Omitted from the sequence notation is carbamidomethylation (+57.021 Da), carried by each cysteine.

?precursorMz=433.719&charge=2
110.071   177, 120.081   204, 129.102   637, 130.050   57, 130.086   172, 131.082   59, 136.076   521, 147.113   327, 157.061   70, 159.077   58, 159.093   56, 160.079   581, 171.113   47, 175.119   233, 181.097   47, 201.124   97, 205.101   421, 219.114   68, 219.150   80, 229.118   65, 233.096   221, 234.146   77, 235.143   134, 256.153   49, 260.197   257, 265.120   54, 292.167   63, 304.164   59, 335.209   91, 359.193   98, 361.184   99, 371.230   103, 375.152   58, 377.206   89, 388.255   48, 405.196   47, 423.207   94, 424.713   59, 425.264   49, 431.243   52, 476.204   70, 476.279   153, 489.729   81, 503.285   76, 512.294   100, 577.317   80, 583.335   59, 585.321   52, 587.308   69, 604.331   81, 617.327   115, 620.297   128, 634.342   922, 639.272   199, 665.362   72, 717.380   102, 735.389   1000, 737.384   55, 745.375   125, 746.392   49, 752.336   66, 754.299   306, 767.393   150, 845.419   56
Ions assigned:
y1 147.11
y2 260.20
y4 476.28
y5 577.32
y6 634.34
y7 735.39
b2 233.10
y1-H2O 129.10
y1-NH3 130.09
y3-H2O 371.23
y7-H2O 717.38
y7-H2O(2+) 359.19
a2 205.10
p-H2O(2+) 424.71
internal GTSE 375.15
Suggested sequence: MTGTSELK
Posterior probability: 99%
Modified residues: none
Formula: C35H63N9O14S
Monoisotopic mass: 865.4215 Da
Matched intensity: 46%
Cleavages seen: 6 of 7
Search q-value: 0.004
From protein: Microtubule-associated protein (Map4, A0A0G2JFH2)
Taxon: Mus musculus

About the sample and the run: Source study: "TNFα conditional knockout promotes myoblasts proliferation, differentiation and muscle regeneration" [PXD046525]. Sample origin: Mus musculus. Experimental condition: material: primary myoblasts; genotype: floxed control (Tnf flox); time: 2 days differentiation; extract: cytoplasmic protein fraction. The proteins underwent trypsin digestion. Instrument: Orbitrap Exploris 480, HCD.